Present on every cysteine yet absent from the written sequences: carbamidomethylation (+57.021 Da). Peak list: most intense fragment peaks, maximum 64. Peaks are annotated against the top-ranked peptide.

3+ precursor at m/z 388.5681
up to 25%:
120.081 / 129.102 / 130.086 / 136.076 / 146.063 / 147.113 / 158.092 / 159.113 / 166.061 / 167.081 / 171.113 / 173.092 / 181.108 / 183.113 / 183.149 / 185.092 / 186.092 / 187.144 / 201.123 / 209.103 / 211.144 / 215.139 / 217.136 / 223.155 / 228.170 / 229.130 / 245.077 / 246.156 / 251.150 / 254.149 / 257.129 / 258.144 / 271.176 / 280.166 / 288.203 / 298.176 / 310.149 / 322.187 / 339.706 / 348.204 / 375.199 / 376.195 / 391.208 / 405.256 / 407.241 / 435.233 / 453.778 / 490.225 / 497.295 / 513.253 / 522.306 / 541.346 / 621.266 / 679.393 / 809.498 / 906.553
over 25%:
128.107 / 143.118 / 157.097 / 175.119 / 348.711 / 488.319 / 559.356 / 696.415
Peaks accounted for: y1+ +R at 175.119 | y2+ +L at 288.203 | y4+ +TV at 488.319 | y5+ +A at 559.356 | y6+ +H at 696.415 | y6++ at 348.711 | y7+ +L at 809.498 | y7++ at 405.256 | y8+ +P at 906.553 | y8++ at 453.778 | y9++ +S at 497.295 | b2+ +AV at 171.113 | b3+ +S at 258.144 | y1-NH3+ at 158.092 | y2-NH3+ at 271.176 | y5-H2O+ at 541.346 | y6-NH3+ at 679.393 | y6-H2O++ at 339.706 | a2+ at 143.118 | internal SP-CO at 157.097 | internal SP-H2O at 167.081 | internal AT at 173.092 | internal HA-CO at 181.108 | internal TV-H2O at 183.113 | internal PL-CO at 183.149 | internal SP at 185.092 | internal TV at 201.123 | internal HA at 209.103 | internal PL at 211.144 | internal LH-CO at 223.155 | internal LH at 251.150 | internal SPL-H2O at 280.166 | internal SPL at 298.176 | internal HAT at 310.149 | internal LHA at 322.187 | internal PLH at 348.204 | internal SPLH at 435.233
Assignment: AVSPLHATVLR
Est. probability: 0.99
Modifications: none
Theoretical neutral mass: 1162.6822 Da
Mass error: +0.2 ppm
Matched intensity: 69%
Backbone bonds with an ion: 8 of 10
Source protein: TrkA domain protein (TDE_0313, Q73QY0)
Protein positions: 102-112

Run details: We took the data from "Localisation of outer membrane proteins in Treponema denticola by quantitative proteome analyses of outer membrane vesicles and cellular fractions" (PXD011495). In terms of species, the sample is from Treponema denticola ATCC 35405. Sample conditions: strain: ATCC 35405. enzyme=trypsin. Acquired on Q Exactive.